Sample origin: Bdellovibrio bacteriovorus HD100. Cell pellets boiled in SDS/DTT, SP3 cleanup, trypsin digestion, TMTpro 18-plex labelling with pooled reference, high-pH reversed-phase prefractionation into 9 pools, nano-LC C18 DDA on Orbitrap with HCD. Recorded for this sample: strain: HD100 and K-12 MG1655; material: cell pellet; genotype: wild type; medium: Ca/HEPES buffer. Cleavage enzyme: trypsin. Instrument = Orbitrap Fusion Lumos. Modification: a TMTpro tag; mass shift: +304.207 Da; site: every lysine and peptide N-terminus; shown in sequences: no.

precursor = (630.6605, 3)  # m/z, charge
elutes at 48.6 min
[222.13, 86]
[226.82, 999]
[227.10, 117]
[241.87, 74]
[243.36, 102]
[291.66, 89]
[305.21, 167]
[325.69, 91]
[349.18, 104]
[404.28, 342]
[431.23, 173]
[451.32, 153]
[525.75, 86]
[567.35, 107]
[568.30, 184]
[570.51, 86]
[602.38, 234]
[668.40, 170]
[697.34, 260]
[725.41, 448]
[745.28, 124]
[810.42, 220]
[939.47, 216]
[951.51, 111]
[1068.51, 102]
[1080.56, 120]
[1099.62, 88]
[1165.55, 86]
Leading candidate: VYTGPEELEHQQR - almost certain
Modified residues: only the fixed ones | Theoretical neutral mass: 1888.9604 Da | Mass error: -0.4 ppm | Intensity explained: 59% | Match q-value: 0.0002 | Order taken from the database: Q11-R13
Fragment assignments: 227.10 = internal PE | 305.21 = tag ion | 349.18 = y5^2+ | 404.28 = b1 | 431.23 = y3 | 525.75 = y8-18^2+ | 567.35 = b2 | 568.30 = y4 | 668.40 = b3 | 697.34 = y5 | 725.41 = b4 | 810.42 = y6 | 939.47 = y7 | 951.51 = b6 | 1068.51 = y8 | 1080.56 = b7 | 1165.55 = y9